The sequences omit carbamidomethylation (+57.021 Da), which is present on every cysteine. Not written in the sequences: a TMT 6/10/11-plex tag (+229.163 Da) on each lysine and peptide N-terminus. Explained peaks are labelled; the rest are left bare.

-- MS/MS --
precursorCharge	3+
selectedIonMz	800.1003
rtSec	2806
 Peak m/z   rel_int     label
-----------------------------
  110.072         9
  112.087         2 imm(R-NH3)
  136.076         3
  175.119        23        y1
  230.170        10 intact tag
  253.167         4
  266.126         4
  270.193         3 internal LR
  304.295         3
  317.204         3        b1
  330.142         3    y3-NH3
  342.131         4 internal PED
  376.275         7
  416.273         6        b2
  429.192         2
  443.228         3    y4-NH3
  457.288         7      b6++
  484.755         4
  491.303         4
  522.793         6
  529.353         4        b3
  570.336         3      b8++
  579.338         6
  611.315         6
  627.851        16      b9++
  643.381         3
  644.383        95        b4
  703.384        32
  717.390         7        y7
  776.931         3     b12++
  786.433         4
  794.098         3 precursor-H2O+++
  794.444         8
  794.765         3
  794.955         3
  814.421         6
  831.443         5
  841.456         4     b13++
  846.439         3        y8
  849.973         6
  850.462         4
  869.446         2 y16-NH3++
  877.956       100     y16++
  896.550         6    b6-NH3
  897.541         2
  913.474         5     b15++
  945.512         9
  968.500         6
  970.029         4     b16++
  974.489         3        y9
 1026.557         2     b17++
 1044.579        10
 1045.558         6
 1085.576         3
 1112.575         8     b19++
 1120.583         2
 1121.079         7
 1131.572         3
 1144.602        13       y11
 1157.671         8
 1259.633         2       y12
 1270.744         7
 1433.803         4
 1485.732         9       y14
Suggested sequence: SVIDLRPEDVAQESGILGDR - 0.99
Mods: only the fixed ones; Chemical formula: C99[13C]4H173N28[15N]O36; Monoisotopic mass: 2397.2703 Da; Intensity explained: 64%; Bond coverage: 14 of 19; Protein's organism: Rattus norvegicus; Observed mass: 2397.279 Da; Order not fixed by the main ion series: L5-R6, P7-E8, V10-A11, S14-G15, G18-D19

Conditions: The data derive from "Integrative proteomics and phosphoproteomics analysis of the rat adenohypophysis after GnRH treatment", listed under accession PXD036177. The sample comes from Rattus norvegicus. Experimental condition: material: adenohypophysis; multiplexed conditions: negative control and GnRH (gonadorelin) treated. Protein cleavage by trypsin. Spectra were recorded on Q Exactive HF using HCD fragmentation.